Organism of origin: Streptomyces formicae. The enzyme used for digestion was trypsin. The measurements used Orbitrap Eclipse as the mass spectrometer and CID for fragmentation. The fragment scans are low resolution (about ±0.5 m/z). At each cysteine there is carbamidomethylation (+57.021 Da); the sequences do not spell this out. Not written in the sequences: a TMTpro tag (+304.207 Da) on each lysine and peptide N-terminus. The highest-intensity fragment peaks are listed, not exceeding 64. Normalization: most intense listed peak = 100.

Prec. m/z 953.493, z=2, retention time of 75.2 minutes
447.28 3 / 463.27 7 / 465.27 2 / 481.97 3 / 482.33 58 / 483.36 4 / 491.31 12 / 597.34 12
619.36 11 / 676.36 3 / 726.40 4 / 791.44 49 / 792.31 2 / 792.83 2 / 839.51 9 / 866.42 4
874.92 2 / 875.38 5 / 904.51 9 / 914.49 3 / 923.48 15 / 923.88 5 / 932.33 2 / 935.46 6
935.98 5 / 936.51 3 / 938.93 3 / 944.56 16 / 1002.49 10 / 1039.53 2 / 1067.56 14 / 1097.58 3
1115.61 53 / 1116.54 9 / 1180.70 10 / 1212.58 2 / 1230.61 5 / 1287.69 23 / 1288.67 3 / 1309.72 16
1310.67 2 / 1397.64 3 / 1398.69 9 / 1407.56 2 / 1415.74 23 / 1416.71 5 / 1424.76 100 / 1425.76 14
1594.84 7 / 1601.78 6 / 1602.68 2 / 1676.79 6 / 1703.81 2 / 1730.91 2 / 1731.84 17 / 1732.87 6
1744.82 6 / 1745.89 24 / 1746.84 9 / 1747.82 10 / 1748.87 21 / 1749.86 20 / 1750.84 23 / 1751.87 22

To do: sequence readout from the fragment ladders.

The precursor, m/z 953.493 with charge state 2+, has neutral mass 1904.971 Da.

y-ion series, C-terminus onward, starting at 19.018 (water plus a proton):
y? 482.33: +463.31 = a stretch that the mass alone does not identify
y? 597.34: +115.01 = D
y? 726.40: +129.06 = E
y? 839.51: +113.11 = L/I
y? 1002.49: +162.98 = Y
y? 1115.61: +113.12 = L/I
y? 1230.61: +115.00 = D
y? 1287.69: +57.08 = G
y? 1415.74: +128.05 = Q
From the final y ion to the whole peptide (MH+): 490.24 = W with the terminal +304.21

The b ladder begins at 1.007 (a proton) and is read from the N-terminus:
b1 491.31: +490.30 = W with the terminal +304.21
b2 619.36: +128.05 = Q
b3 676.36: +57.00 = G
b4 791.44: +115.08 = D
b5 904.51: +113.07 = L/I
b6 1067.56: +163.05 = Y
b7 1180.70: +113.14 = L/I
b8 1309.72: +129.02 = E
b9 1424.76: +115.04 = D
b11 1594.84: +170.08 = a gap, perhaps A + V, or G + L/I
b12 1731.84: +137.00 = H
Last b ion to MH+ minus water: 156.13 = R

Combined: WQGDLYLED<gap 170.08>HR. These steps give only the mass of each gap. I and L are not distinguished.

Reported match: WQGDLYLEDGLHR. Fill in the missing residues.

Gap 170.08 -> GL (170.106)
The peptide's calculated mass is 1904.971 Da.

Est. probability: 0.99
Peak identities: a1 463.27 | y4-NH3 465.27 | y4 482.33 | y4 iso1 483.36 | b1 491.31 | y5 597.34 | b2 619.36 | b3 676.36 | y6 726.40 | b4 791.44 | b4 iso1 792.31 | y7 839.51 | b12^2+ 866.42 | b5 904.51 | prec-H2O^2+ 944.56 | y8 1002.49 | a6 1039.53 | b6 1067.56 | y9-H2O 1097.58 | y9 1115.61 | y9 iso1 1116.54 | b7 1180.70 | y10-H2O 1212.58 | y10 1230.61 | y11 1287.69 | y11 iso1 1288.67 | b8 1309.72 | b8 iso1 1310.67 | y12-H2O 1397.64 | y12-NH3 1398.69 | y12 1415.74 | y12 iso1 1416.71 | b9 1424.76 | b9 iso1 1425.76 | b11 1594.84 | a12 1703.81 | b12 1731.84 | b12 iso1 1732.87